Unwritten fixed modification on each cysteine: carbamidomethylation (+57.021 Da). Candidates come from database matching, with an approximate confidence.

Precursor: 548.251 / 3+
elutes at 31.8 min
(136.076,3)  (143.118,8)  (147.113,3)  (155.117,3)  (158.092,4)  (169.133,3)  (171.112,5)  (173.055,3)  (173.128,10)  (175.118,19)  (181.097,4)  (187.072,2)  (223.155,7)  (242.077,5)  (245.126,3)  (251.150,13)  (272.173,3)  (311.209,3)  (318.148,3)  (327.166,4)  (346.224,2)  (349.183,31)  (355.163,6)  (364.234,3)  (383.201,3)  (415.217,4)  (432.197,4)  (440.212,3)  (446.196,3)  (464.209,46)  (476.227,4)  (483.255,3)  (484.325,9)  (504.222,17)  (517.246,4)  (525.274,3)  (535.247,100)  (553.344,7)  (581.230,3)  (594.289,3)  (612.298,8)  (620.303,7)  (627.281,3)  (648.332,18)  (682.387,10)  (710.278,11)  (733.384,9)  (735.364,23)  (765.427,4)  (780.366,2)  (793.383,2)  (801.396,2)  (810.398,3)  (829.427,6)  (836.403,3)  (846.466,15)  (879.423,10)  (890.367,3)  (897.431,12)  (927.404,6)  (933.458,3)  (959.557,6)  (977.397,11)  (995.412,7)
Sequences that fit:
* GDS(+79.97)LKEPTSIADSSR: 0.99
Modifications: phosphorylation on S3 | Chemical formula: C63H108N19O30P | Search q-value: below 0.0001 | Protein's organism: Mus musculus | Residues whose order the peaks leave open: G1-D2, S3-K5
Fragment assignments: y1 at 175.12 | y3 at 349.18 | y4 at 464.21 | y5 at 535.25 | y6 at 648.33 | y7 at 735.36 | y8 at 836.40 | y9 at 933.46 | b2 at 173.06 | b5 at 581.23 | b6 at 710.28 | b9 at 995.41 | y1-NH3 at 158.09 | y2-NH3 at 245.13 | y4-H2O at 446.20 | y5-H2O at 517.25 | b3-H3PO4 at 242.08 | b4-H3PO4 at 355.16 | b5-H3PO4 at 483.26 | b6-H3PO4 at 612.30 | b8-H3PO4 at 810.40 | b8-H2O at 890.37 | b9-H3PO4 at 897.43 | b9-H2O at 977.40 | AD internal at 187.07

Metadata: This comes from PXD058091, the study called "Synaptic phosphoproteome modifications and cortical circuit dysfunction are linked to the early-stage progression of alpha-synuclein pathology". Sample source (organism): Mus musculus. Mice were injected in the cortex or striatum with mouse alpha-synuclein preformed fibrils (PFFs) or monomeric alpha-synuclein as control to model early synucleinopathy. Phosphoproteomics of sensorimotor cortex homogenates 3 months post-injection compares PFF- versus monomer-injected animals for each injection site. The sample: strain: C57; material: sensorimotor cortex homogenate; treatment: monomeric alpha-synuclein (control); time: 3 months post-injection; extract: phosphopeptide enrichment (PolyMAC). Cleaved with trypsin. Measured on Orbitrap Fusion Lumos (HCD).